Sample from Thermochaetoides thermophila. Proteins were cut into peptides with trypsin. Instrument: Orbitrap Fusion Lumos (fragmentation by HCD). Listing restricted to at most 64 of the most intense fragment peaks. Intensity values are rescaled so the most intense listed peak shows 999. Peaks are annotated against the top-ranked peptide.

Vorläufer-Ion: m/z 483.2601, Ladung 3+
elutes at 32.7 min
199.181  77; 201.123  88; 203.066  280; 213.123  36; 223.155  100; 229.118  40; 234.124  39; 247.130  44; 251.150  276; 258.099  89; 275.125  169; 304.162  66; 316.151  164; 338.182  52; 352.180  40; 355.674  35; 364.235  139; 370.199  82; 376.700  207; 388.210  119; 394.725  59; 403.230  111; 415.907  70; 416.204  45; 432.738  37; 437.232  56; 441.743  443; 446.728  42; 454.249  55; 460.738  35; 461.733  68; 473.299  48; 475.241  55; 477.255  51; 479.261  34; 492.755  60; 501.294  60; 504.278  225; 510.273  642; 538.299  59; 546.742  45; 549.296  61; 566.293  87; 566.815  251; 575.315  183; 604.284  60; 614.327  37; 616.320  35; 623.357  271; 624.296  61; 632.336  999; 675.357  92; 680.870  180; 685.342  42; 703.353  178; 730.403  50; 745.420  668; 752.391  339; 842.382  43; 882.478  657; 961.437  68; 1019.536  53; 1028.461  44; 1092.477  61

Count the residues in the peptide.
The peptide is 13 residues long.

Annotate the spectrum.
304.16 is y2 +ER, 403.23 is y3 +V, 504.28 is y4 +T, 575.32 is y5 +A, 632.34 is y6 +G, 745.42 is y7 +L, 882.48 is y8 +H, 441.74 is y8++, 1019.54 is y9 +H, 510.27 is y9++, 566.82 is y10++ +L, 623.36 is y11++ +L, 415.91 is y11+++, 680.87 is y12++ +D, 454.25 is y12+++, 203.07 is b2 +SD, 316.15 is b3 +L, 566.29 is b5 +LH, 703.35 is b6 +H, 352.18 is b6++, 437.23 is b8++ +LG, 614.33 is y6-H2O, 432.74 is y8-H2O++, 685.34 is b6-H2O, 538.30 is a5, 675.36 is a6, 477.26 is parent-H2O+++, 201.12 is int TV, 223.16 is int LH-CO, 229.12 is int DL, 247.13 is int HH-CO, 251.15 is int LH, 275.13 is int HH, 364.24 is int LLH, 388.21 is int LHH, 479.26 is int DLLH, 501.29 is int LLHH

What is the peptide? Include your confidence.
SDLLHHLGATVER (very strong)
Probable second peptide in the scan: KLIMEDIEHYR/3 at m/z 482.92, with 338.18 is y2, 475.24 is y3, 604.28 is y4, 961.44 is y7, 1092.48 is y8